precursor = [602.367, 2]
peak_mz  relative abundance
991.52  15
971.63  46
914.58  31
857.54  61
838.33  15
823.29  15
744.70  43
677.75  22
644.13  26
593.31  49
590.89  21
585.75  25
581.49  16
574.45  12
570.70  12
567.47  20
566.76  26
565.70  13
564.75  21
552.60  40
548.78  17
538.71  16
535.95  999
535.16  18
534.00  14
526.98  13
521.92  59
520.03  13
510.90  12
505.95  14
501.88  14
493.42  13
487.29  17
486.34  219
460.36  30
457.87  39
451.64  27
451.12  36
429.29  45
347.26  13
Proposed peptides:
#1 [+304.2071]-LAAAILGGVD - 0.90
Modifications: a TMTpro tag on the N-terminus
Monoisotopic mass: 1202.7195 Da
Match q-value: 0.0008
Neutral mass: 1202.719 Da
Termini: one end was not made by the enzyme
Stretches of unproven order: L1-I5, V9-D10
Annotation:
460.36  y5
744.70  b5
857.54  b6
914.58  b7
971.63  b8
486.34  b8++
593.31  precursor-H2O++

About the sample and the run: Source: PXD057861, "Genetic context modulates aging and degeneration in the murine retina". In terms of species, the sample is from Mus musculus. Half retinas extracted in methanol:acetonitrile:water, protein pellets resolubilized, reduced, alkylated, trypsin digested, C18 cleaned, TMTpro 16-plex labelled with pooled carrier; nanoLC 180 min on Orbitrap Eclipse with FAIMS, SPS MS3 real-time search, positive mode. Conditions of this sample: material: retina; mixed conditions: nine mouse strains at 4, 12 and 18 months, both sexes, plus pooled carrier channel. The digestion used trypsin. The measurements used Orbitrap Eclipse as the mass spectrometer and CID for fragmentation. The fragment scans are low resolution (about ±0.5 m/z).